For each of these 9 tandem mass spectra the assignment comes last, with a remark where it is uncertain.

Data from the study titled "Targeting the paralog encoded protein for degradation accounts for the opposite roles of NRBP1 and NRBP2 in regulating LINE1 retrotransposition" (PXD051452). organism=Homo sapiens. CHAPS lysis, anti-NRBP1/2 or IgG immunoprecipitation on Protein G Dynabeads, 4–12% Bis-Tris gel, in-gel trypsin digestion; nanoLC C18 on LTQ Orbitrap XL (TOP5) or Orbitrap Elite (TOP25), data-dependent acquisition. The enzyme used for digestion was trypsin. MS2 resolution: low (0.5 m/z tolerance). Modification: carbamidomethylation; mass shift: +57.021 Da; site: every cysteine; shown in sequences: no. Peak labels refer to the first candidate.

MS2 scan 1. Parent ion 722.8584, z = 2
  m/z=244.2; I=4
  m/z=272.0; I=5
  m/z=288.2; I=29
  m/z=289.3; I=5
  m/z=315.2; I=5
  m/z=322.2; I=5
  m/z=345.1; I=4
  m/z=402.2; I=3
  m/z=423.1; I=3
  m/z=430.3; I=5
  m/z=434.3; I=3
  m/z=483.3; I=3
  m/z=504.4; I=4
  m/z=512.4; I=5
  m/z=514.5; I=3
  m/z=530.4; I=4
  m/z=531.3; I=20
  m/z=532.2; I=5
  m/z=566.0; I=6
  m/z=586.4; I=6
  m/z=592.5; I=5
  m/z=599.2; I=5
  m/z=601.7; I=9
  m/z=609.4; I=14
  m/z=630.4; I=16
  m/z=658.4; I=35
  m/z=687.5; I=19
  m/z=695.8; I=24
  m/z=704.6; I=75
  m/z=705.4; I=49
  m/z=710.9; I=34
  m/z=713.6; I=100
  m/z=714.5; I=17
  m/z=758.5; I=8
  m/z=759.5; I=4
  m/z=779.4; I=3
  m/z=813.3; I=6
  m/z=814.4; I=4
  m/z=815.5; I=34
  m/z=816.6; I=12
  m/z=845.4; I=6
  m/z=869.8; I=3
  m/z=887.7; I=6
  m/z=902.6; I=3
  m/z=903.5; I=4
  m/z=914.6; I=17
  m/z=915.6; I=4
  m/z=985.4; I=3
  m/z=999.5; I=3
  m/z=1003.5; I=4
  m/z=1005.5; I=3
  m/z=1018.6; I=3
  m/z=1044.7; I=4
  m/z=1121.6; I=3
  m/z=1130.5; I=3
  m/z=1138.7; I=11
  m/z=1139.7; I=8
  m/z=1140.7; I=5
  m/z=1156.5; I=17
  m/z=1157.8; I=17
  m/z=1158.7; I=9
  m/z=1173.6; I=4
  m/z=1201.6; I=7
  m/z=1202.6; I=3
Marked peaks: 244.2 y2; 315.2 y3; 586.4 y6; 687.5 y7; 815.5 y9; 914.6 y10; 1157.8 y13; 288.2 b2; 345.1 b3; 402.2 b4; 531.3 b5; 630.4 b6; 1130.5 b12; 1201.6 b13; 999.5 b11-18; 1173.6 a13; 713.6 precursor-18^2; 532.2 b5 iso1; 816.6 y9 iso1; 915.6 y10 iso1; 1158.7 y13 iso1; 1202.6 b13 iso1
Proposed peptide: (+26.02)-CTGGEVGATSALAPK
Match probability: 90%
Also possible: n/a
Precursor error: -0.4 ppm | Cleavages seen: 9 of 14 | Organism: Homo sapiens

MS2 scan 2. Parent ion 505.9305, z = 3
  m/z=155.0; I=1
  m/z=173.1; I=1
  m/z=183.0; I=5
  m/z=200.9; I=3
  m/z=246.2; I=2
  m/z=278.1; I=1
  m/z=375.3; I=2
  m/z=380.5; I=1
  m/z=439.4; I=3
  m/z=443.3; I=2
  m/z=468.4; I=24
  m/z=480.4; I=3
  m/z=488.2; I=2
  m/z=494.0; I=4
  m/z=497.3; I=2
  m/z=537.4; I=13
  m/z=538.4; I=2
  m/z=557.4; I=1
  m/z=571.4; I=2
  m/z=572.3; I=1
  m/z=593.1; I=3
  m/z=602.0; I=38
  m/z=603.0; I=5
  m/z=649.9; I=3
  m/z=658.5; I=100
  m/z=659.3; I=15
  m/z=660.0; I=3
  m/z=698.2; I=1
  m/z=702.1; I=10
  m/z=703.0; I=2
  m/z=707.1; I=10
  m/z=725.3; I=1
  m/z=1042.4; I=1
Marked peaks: 246.2 y2; 375.3 y3; 480.4 y8^2; 537.4 y9^2; 602.0 y10^2; 658.5 y11^2; 439.4 y11^3; 702.1 y12^2; 468.4 y12^3; 200.9 b2; 443.3 b4; 183.0 b2-18
Proposed peptide: (+42.01)-ASLENSLREVEAR
Match probability: 85%
Also possible: n/a
Formula: C62H106N20O24 | Precursor error: +0.5 ppm | Cleavages seen: 7 of 12 | Organism: Homo sapiens

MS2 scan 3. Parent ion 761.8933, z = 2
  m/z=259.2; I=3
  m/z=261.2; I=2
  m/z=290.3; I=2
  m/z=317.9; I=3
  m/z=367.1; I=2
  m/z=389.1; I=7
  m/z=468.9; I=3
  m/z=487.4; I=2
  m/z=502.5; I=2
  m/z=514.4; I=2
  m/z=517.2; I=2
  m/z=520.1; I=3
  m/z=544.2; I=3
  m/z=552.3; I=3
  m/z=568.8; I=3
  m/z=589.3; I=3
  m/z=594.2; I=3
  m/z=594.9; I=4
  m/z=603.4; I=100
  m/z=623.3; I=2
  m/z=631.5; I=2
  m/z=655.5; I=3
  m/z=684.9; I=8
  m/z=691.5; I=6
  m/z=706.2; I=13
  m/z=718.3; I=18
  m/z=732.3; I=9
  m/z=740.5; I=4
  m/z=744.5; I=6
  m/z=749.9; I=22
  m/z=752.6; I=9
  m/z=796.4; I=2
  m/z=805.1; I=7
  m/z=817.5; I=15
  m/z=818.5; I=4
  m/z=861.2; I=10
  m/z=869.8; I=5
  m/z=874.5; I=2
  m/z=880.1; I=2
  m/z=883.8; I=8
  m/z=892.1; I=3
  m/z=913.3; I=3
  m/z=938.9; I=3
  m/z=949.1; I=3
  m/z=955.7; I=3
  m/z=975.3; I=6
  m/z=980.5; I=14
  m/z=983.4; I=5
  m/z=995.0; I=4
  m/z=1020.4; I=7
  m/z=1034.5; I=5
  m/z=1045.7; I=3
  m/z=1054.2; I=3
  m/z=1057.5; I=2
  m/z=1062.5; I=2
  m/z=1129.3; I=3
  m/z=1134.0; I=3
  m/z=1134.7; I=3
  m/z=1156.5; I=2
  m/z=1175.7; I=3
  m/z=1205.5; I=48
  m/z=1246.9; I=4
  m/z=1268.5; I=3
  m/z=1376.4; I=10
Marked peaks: 389.1 y3; 718.3 y6; 817.5 y7; 980.5 y8; 1205.5 y10; 603.4 y10^2; 684.9 y11^2; 317.9 b3; 706.2 b6; 805.1 b7; 1376.4 b12; 259.2 y2-17; 752.6 precursor-18^2; 818.5 y7 iso1
Proposed peptide: (+26.02)-AGYPQYVSEILEK
Match probability: 85%
Also possible: n/a
Precursor error: +0.4 ppm | Cleavages seen: 7 of 12 | Organism: Homo sapiens

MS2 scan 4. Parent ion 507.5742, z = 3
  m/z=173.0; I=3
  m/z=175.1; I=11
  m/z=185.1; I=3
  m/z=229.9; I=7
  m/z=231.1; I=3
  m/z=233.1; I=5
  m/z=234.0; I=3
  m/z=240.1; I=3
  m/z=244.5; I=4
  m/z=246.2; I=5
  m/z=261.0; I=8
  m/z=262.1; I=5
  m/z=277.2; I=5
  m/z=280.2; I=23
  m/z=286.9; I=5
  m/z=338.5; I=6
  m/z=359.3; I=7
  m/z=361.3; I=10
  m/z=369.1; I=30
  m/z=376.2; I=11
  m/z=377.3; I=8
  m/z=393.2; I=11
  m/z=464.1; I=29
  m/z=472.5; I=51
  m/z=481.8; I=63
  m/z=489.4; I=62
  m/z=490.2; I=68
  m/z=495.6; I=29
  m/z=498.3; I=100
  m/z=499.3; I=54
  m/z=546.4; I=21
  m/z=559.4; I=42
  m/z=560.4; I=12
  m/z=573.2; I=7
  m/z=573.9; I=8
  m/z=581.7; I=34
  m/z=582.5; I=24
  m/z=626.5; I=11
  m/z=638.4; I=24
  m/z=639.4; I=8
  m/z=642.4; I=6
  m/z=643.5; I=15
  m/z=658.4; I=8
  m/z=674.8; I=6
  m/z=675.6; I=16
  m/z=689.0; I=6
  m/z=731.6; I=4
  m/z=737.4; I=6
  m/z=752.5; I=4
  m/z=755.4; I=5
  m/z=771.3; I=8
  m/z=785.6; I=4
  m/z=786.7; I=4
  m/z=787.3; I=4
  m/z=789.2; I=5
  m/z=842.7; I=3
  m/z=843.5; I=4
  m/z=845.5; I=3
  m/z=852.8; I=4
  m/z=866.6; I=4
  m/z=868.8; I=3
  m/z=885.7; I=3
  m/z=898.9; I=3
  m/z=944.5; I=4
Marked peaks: 175.1 y1; 559.4 y5; 280.2 y5^2; 546.4 y9^2; 581.7 y10^2; 173.0 b2; 359.3 b4; 643.5 b7; 481.8 b9^2; 573.9 b11^2; 560.4 y5 iso1
Proposed peptide: GDGEAGRW(+3.99)EPSLSR
Match probability: 85%
Also possible: n/a
Formula: C62H97N21O24 | Precursor error: -0.5 ppm | Cleavages seen: 7 of 13 | Organism: Homo sapiens

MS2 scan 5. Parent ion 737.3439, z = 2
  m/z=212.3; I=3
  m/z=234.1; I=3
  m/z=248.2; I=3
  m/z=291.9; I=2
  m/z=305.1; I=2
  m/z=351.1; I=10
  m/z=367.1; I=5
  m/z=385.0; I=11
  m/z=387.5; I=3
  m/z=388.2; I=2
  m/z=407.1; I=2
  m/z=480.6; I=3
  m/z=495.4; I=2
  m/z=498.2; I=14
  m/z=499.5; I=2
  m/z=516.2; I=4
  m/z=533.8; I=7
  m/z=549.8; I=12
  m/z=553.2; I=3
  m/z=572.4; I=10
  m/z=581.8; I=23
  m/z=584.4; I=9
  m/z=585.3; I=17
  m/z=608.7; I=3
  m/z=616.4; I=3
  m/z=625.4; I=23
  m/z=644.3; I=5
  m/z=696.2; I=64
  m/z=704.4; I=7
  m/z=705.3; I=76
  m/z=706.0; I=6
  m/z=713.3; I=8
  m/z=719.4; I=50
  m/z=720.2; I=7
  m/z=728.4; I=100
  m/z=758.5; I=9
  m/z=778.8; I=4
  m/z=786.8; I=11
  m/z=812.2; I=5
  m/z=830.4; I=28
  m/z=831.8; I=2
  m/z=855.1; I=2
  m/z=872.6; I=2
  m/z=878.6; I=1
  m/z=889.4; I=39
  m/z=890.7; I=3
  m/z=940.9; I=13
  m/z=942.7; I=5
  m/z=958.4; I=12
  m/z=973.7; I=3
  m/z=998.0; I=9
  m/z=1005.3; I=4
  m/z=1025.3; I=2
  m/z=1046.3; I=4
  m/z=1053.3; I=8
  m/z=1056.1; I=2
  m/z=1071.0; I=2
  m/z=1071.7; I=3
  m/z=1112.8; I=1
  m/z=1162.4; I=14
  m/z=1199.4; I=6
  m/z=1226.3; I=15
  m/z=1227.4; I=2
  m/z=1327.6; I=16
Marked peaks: 248.2 y2; 385.0 y3; 585.3 y5; 830.4 y7; 958.4 y8; 553.2 y9^2; 1162.4 y10; 581.8 y10^2; 625.4 y11^2; 516.2 b5; 644.3 b6; 889.4 b8; 1226.3 b11; 1327.6 b12; 367.1 y3-18; 812.2 y7-18; 351.1 b4-18; 498.2 y4 or b5-18; 728.4 precursor-18^2; 1227.4 b11 iso1
Proposed peptide: LE(-18.01)SGM(+15.99)QNMSIHTK
Match probability: 85%
Also possible: n/a
Formula: C60H100N18O21S2 | Precursor error: -1.3 ppm | Cleavages seen: 9 of 12 | Organism: Homo sapiens

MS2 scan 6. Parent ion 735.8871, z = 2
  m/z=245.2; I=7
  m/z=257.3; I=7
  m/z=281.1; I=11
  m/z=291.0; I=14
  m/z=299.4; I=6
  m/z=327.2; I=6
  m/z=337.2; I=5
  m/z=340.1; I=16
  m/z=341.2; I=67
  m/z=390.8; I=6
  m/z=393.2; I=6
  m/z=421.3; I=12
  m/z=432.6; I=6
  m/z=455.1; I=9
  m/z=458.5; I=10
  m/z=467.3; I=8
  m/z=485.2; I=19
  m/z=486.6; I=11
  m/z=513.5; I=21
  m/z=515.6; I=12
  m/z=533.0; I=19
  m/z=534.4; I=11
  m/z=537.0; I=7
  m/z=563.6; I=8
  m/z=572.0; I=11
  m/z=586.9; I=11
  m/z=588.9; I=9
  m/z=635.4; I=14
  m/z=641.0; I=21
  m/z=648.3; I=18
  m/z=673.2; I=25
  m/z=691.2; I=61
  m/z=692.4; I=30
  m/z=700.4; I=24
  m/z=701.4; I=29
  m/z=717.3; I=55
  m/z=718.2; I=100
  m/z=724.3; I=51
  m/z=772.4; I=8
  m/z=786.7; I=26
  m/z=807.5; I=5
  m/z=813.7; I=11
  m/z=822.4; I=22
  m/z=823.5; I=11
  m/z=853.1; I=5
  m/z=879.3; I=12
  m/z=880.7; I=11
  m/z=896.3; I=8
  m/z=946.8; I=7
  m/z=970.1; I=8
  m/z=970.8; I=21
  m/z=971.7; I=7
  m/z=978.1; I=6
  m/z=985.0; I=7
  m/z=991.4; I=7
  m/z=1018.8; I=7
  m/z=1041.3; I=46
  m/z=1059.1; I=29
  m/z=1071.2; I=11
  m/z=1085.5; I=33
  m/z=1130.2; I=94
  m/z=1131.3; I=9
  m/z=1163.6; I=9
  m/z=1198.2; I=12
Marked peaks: 341.2 y3; 1085.5 y9; 648.3 b5; 896.3 b7; 1130.2 b9; 245.2 a2; 1131.3 b9 iso1
Proposed peptide: (+26.02)-VFLDFFTYAPPK
Match probability: 90%
Also possible: n/a
Precursor error: +0.1 ppm | Cleavages seen: 4 of 11 | Organism: Homo sapiens

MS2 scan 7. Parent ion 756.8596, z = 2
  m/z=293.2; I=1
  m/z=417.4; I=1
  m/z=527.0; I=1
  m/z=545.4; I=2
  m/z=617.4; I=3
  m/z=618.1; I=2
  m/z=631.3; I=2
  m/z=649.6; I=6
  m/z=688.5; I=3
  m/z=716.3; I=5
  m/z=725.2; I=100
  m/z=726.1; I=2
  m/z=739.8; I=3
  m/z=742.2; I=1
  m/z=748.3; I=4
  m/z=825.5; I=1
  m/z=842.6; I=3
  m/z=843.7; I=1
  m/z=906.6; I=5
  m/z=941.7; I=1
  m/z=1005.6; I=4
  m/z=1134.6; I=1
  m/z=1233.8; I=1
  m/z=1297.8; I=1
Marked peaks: 417.4 y3; 545.4 y4; 688.5 y5; 906.6 y7; 1005.6 y8; 649.6 y10^2; 825.5 b7; 748.3 precursor-18^2
Proposed peptide: SQYEVM(+15.99)AE(+14.02)QNRK
Match probability: 40%
Also possible: n/a

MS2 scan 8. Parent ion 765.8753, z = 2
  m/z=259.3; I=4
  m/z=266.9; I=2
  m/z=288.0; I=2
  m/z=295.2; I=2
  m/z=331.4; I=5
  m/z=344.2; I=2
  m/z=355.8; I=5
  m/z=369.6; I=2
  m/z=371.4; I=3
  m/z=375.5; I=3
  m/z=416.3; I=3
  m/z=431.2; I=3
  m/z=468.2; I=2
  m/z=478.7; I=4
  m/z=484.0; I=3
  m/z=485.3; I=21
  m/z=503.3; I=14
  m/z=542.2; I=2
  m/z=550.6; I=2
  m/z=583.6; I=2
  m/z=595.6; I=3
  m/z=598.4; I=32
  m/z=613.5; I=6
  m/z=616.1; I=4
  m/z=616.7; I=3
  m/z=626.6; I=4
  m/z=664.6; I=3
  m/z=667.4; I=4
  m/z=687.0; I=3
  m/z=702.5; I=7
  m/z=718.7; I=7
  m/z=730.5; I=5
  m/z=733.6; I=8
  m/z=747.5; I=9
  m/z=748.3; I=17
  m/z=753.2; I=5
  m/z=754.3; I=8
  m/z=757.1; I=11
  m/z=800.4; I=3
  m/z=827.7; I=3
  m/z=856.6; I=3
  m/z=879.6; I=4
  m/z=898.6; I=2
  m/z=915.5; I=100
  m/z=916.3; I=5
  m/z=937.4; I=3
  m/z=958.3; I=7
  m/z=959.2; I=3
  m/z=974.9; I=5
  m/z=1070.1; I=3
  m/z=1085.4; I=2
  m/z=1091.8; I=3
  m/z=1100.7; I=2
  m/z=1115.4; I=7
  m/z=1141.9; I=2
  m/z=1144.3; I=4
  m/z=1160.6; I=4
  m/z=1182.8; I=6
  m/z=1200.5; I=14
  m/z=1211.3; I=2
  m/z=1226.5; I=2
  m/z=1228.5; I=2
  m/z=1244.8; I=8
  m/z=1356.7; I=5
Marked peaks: 431.2 y3; 915.5 y7; 1115.4 y9; 1244.8 y10; 416.3 b3; 503.3 b4; 1100.7 b9; 1228.5 b10; 1356.7 b11; 800.4 y6-18; 1226.5 y10-18; 485.3 b4-18; 598.4 b5-18; 259.3 a2; 1200.5 a10; 757.1 precursor-18^2
Proposed peptide: (+26.02)-FLESLPEEEQQR
Match probability: 90%
Also possible: n/a
Precursor error: -0.1 ppm | Cleavages seen: 7 of 11 | Organism: Homo sapiens

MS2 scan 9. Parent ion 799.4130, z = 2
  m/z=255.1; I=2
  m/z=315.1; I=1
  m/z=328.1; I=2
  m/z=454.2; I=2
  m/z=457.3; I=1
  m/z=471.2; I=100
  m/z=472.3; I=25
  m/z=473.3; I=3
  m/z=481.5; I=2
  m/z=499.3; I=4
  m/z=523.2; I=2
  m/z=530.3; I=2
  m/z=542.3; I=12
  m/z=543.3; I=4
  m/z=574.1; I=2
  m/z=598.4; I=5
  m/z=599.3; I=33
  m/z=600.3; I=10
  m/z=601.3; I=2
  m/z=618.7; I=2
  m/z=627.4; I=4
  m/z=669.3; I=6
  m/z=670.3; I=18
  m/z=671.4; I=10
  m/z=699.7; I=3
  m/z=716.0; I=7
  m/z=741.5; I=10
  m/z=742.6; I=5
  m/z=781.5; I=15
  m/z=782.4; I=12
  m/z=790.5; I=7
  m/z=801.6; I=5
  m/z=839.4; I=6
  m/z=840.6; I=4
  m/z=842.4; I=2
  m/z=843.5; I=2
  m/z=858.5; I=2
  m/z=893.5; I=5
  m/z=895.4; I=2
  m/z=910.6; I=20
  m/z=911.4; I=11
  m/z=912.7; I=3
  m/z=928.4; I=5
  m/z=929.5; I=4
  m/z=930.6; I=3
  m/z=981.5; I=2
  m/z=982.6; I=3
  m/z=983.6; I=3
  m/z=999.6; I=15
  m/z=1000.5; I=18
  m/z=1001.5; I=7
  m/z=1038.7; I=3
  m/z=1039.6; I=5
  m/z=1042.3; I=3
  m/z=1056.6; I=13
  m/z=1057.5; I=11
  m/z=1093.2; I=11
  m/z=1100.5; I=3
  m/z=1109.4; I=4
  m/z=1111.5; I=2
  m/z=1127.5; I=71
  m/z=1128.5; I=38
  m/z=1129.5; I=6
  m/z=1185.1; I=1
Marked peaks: 471.2 y4; 542.3 y5; 599.3 y6; 670.3 y7; 741.5 y8; 842.4 y9; 1000.5 y11; 499.3 b4; 598.4 b5; 669.3 b6; 928.4 b9; 999.6 b10; 1056.6 b11; 1127.5 b12; 454.2 y4-17; 839.4 b8-18; 910.6 b9-18; 981.5 b10-18; 790.5 precursor-18^2; 472.3 y4 iso1; 543.3 y5 iso1; 600.3 y6 iso1; 671.4 y7 iso1; 742.6 y8 iso1; 840.6 b8-18 iso1; 911.4 b9-18 iso1; 1001.5 y11 iso1; 1057.5 b11 iso1; 1128.5 b12 iso1
Proposed peptide: (+42.01)-EVEVVASTAAGAPAQR
Match probability: 90%
Also possible: n/a
Formula: C67H112N20O25 | Precursor error: +0.4 ppm | Cleavages seen: 9 of 15 | Organism: Homo sapiens